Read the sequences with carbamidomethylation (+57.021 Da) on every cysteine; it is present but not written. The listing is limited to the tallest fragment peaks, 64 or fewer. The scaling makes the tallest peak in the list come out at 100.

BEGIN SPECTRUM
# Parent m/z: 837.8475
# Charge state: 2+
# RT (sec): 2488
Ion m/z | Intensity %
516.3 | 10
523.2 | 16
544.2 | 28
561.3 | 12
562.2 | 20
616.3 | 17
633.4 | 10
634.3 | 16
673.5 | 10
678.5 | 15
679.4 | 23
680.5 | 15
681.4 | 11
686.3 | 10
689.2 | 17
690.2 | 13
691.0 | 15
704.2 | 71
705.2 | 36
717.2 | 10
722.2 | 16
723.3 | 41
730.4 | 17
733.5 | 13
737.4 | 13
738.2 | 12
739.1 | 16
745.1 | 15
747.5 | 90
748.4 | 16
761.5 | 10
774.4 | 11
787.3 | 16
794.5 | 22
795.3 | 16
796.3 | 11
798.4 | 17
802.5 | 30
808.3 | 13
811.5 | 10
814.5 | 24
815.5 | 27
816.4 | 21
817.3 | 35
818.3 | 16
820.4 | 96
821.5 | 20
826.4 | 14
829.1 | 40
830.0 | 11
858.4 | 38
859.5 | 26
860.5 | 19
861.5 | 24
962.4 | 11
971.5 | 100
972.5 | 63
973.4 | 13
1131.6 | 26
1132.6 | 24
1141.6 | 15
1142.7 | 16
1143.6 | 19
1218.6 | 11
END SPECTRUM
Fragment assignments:
- y5, 704.2
- y6, 817.3
- b8, 858.4
- b9, 971.5
- b13++, 747.5
- y5-H2O, 686.3
- a5, 516.3
- y4 or b5, 544.2
- b10 or y9, 1131.6
- b11 or y10, 1218.6
- precursor-H2O++, 829.1
- y5 isotope, 705.2
- y6 isotope, 818.3
- b8 isotope, 859.5
- b9 isotope, 972.5
Sequences that fit:
- NREGSNSLICSCDY: 99%
Molecular formula: C65H103N21O27S2 | Calculated mass: 1673.6774 Da | Precursor mass error: +1.8 ppm | Explained intensity: 40% | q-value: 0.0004 | Protein: Pro-epidermal growth factor (EGF, P01133) | Residues: 220-233 | Taxon: Homo sapiens | Neutral mass: 1673.680 Da | Order not shown by the fragments: N1-L8, C10-D13

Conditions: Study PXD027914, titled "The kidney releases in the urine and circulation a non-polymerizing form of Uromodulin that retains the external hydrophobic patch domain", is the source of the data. Sample from Homo sapiens. Recorded for this sample: method: Orbitrap Fusion Lumos, chymotrypsin digest, CID. The sample was digested using chymotrypsin. Fragmentation | CID. Expect fragment mass errors of up to 0.5 m/z.